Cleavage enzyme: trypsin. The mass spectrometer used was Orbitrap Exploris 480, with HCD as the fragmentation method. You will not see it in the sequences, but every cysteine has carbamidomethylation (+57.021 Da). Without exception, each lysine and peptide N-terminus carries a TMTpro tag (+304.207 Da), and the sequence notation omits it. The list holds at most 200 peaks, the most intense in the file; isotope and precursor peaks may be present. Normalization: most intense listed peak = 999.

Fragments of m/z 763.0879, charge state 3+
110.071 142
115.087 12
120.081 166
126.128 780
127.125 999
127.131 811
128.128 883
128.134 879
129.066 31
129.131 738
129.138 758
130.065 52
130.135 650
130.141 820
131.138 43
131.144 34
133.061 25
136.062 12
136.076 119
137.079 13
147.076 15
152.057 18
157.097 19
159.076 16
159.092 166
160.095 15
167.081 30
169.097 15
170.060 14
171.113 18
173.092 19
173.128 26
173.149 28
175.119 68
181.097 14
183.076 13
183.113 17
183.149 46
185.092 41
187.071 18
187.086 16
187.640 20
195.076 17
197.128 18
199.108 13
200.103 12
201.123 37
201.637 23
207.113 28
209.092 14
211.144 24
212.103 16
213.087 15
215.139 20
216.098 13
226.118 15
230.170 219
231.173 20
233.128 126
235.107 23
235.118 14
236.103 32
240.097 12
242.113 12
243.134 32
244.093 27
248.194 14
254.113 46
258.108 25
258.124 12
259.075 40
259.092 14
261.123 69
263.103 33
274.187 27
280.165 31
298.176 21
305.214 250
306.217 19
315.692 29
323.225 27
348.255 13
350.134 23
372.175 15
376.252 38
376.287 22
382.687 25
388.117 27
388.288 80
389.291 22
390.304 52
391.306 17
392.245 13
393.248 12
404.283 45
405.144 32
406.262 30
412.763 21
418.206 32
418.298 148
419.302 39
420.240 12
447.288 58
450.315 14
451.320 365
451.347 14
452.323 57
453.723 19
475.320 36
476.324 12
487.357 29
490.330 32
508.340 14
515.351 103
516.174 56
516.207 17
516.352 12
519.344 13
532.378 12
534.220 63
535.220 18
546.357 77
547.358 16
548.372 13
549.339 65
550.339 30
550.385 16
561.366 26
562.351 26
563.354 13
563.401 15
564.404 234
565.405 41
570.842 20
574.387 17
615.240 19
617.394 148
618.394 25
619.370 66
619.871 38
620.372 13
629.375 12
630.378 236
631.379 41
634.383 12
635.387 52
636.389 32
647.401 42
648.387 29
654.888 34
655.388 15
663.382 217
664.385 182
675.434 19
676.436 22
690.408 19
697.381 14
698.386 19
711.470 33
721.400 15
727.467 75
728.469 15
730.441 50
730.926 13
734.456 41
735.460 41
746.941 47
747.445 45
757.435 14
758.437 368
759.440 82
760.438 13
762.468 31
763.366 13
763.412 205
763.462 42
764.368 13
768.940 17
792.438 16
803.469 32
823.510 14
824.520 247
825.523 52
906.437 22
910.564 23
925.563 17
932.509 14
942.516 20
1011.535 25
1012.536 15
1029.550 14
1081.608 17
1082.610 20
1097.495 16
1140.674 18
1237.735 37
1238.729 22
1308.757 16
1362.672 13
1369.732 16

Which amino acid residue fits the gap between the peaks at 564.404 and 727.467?
Taking the difference yields 163.063, in agreement with tyrosine (Y), residue mass 163.063.

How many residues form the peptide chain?
A total of 15 residues.

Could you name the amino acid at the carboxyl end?
Residue: lysine (K).

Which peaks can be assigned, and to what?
{"451.320": "y(1)", "564.404": "y(2)", "727.467": "y(3)", "824.520": "y(4)", "412.763": "y(4)^2", "925.563": "y(5)", "515.351": "b(2)", "630.378": "b(3)", "758.437": "b(4)", "942.516": "b(6)", "1029.550": "b(7)", "1011.535": "b(7)-H2O", "487.357": "a(2)", "730.441": "a(4)", "350.134": "int SFD", "534.220": "int PSSFD", "120.081": "imm F", "136.076": "imm Y", "305.214": "tag ion", "126.128": "tag reporter", "127.125": "tag reporter", "127.131": "tag reporter", "128.128": "tag reporter", "128.134": "tag reporter", "129.131": "tag reporter", "129.138": "tag reporter", "130.135": "tag reporter", "130.141": "tag reporter", "131.138": "tag reporter", "131.144": "tag reporter", "137.079": "imm Y isotope", "306.217": "tag ion isotope", "452.323": "y(1) isotope", "516.352": "b(2) isotope", "535.220": "int PSSFD isotope", "565.405": "y(2) isotope", "631.379": "b(3) isotope", "728.469": "y(3) isotope", "759.440": "b(4) isotope", "760.438": "b(4) 2nd isotope", "825.523": "y(4) isotope", "1012.536": "b(7)-H2O isotope"}

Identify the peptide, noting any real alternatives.
1. PLDQPSSFDATPYIK (prob. 98%)

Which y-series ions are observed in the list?
y1, y2, y3, y4 and y5.

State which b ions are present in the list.
b2, b3, b4, b6 and b7.

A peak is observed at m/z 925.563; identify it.
m/z 925.563 is y(5): the last 5 residues (TPYIK), charge 1+.